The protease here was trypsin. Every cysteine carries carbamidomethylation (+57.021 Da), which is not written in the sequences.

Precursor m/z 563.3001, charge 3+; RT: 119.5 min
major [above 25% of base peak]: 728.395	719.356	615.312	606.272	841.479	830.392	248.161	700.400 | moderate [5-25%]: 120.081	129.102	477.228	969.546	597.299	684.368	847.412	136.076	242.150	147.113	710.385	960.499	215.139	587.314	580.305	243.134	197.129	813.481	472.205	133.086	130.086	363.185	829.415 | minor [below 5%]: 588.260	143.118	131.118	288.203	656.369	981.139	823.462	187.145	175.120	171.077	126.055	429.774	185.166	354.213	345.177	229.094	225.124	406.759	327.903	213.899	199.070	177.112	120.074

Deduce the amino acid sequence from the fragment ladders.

The precursor, m/z 563.3001 with charge state 3+, has neutral mass 1686.878 Da.

y series, C-terminal residue first, counted from water plus a proton (19.018):
y1 147.113: +128.095 = K
y2 248.161: +101.048 = T
y3 363.185: +115.024 = D
y4 477.228: +114.043 = N
y5 606.272: +129.044 = E
y6 719.356: +113.084 = L/I
y7 847.412: +128.056 = Q
y8 960.499: +113.087 = L/I
Last y ion to whole peptide (MH+): 727.39 = a gap (residues unknown)

Start at 1.007 (a proton) and follow the b series from the N-terminus:
b2 243.134: +242.127 = a gap (could be E + L/I, or K + N, in either order)
b ion 615.312: +372.178 = tentatively W + W
b ion 728.395: +113.083 = L/I
b ion 841.479: +113.084 = L/I
b ion 969.546: +128.067 = Q

Putting the steps together: {242.127}{372.178}LLQLENDTK. This is not a full sequence. L = Leu or Ile.

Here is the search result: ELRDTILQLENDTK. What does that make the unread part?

242.127: EL, 242.127 by calculation
372.178: RDT, 372.176 by calculation
Whole peptide: calculated 1686.879 Da, measured 1686.878.

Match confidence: confident, 99%
Ion assignments: 147.113 (y(1)), 248.161 (y(2)), 363.185 (y(3)), 477.228 (y(4)), 606.272 (y(5)), 719.356 (y(6)), 847.412 (y(7)), 960.499 (y(8)), 243.134 (b(2)), 615.312 (b(5)), 728.395 (b(6)), 841.479 (b(7)), 969.546 (b(8)), 129.102 (y(1)-H2O), 130.086 (y(1)-NH3), 345.177 (y(3)-H2O), 588.260 (y(5)-H2O), 830.392 (y(7)-NH3), 225.124 (b(2)-H2O), 597.299 (b(5)-H2O), 710.385 (b(6)-H2O), 823.462 (b(7)-H2O), 215.139 (a(2)), 587.314 (a(5)), 700.400 (a(6)), 813.481 (a(7)), 242.150 (internal LQ), 472.205 (internal LEND)